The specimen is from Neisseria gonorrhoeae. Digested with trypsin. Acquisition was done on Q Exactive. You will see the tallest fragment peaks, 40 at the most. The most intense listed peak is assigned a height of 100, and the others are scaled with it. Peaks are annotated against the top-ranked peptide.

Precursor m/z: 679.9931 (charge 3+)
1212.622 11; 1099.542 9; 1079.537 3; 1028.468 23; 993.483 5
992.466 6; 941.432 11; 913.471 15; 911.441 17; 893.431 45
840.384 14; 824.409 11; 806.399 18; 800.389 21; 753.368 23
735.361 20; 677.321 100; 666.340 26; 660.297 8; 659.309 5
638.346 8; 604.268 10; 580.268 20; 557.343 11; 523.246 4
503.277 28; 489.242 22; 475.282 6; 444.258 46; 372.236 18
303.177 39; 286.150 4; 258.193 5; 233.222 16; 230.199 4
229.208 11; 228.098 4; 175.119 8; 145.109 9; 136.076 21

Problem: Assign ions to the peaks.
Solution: 175.119 y1 +R | 523.246 y5 | 580.268 y6 +G | 677.321 y7 +P | 840.384 y8 +Y | 941.432 y9 +T | 1028.468 y10 +S | 372.236 b2 +[+144.1021]-VQ | 503.277 b3 +M | 666.340 b4 +Y | 753.368 b5 +S | 824.409 b6 +A | 911.441 b7 +S | 659.309 y7-H2O | 660.297 y7-NH3 | 735.361 b5-H2O | 806.399 b6-H2O | 893.431 b7-H2O | 993.483 b8-NH3 | 1079.537 b9-H2O | 475.282 a3 | 638.346 a4 | 136.076 imm. Y | 145.109 cleaved tag

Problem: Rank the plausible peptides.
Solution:
1) [+144.1021]-VQMYSASVSTYPGSSSSR - 0.99

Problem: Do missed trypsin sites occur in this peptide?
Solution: None were missed.

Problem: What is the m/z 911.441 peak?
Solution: The peak at m/z 911.441 is the ion b7, which here means the first 7 residues (VQMYSAS), charge 1+.